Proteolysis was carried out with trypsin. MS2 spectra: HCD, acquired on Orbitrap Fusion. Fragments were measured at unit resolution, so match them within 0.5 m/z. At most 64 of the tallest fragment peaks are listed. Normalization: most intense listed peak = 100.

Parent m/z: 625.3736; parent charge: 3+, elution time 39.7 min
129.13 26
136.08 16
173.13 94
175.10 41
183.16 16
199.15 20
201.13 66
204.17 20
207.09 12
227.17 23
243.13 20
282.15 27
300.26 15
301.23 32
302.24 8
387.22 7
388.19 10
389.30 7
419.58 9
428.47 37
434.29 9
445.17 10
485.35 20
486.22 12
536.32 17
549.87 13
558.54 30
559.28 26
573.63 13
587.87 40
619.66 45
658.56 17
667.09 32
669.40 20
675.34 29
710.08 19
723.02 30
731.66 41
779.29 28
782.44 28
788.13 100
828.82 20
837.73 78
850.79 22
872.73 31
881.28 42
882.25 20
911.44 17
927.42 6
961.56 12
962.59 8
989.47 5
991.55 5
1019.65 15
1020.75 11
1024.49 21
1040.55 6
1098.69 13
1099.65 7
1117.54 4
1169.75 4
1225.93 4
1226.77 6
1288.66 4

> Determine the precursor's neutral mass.
1873.099 Da, calculated as (m/z − 1.00728) × 3.

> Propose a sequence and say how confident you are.
ISVLEALRHPIQVSRR
ID confidence: near certain, 99%
Not ruled out: none close

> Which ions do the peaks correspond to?
175.10: y1+, 428.47: y7++, 667.09: y11++, 445.17: y11+++, 731.66: y12++, 788.13: y13++, 837.73: y14++, 881.28: y15++, 587.87: y15+++, 201.13: b2+, 300.26: b3+, 1019.65: b9+, 559.28: b10++, 850.79: b15++, 183.16: b2-H2O+, 282.15: b3-H2O+, 1098.69: b10-H2O+, 549.87: b10-H2O++, 173.13: a2+, 619.66: precursor-H2O+++, 1020.75: b9+ M+1

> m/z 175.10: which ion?
The peak at m/z 175.10 is the ion y1+, which here means the last residue (R), charge 1+.

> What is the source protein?
ATPase family AAA domain-containing protein 3A (Atad3a, Q925I1), residues 290 to 305.

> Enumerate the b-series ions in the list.
b2, b3, b9, b10 and b15.